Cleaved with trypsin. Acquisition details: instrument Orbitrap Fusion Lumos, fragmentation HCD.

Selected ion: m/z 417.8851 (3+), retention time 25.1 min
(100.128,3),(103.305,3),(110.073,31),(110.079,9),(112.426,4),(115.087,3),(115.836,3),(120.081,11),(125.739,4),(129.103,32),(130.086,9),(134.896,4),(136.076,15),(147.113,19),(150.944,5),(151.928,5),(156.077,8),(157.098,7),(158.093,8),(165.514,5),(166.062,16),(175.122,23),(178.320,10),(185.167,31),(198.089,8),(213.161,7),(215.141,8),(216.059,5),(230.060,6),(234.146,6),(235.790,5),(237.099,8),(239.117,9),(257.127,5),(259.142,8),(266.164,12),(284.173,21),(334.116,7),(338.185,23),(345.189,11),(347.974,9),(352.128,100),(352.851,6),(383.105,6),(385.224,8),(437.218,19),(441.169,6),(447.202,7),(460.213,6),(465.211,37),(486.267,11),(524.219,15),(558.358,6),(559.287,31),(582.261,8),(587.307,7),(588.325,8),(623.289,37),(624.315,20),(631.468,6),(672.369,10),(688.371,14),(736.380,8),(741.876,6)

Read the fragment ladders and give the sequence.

Neutral mass 1250.633 Da (precursor m/z 417.8851, 3+).

y fragments, read from the C-terminus, starting with one water and one proton (19.018):
y1 147.113: +128.095 = K
y2 284.173: +137.060 = H
y3 385.224: +101.051 = T
y4 486.267: +101.043 = T
y6 688.371: +202.104 = tentatively T + T
MH+ minus the last y ion: 563.27 = a stretch of undetermined residues

b ions in order from the N-terminus, measured from a proton (1.007):
b1 166.062: +165.055 = H with the terminal +27.99
b2 237.099: +71.037 = A
b3 352.128: +115.029 = D
b4 465.211: +113.083 = L/I

Given the precursor mass, the b ion at 465.211 and the y ion at 688.371 break bonds that are 99.07 apart: V

Combined: (fo)-HADLV[202.104]TTHK. These steps give only the mass of each gap. Read L as L or I.

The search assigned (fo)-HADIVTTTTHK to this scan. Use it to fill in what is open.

202.104: TT, 202.095 by calculation
Calculated mass 1250.626 Da; observed 1250.633 Da.

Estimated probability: 85%
Annotated peaks: 147.11 [y1]; 284.17 [y2]; 385.22 [y3]; 486.27 [y4]; 688.37 [y6]; 166.06 [b1]; 237.10 [b2]; 352.13 [b3]; 465.21 [b4]; 129.10 [y1-H2O]; 130.09 [y1-NH3]; 266.16 [y2-H2O]; 334.12 [b3-H2O]; 447.20 [b4-H2O]; 437.22 [a4]; 110.07 [immonium H]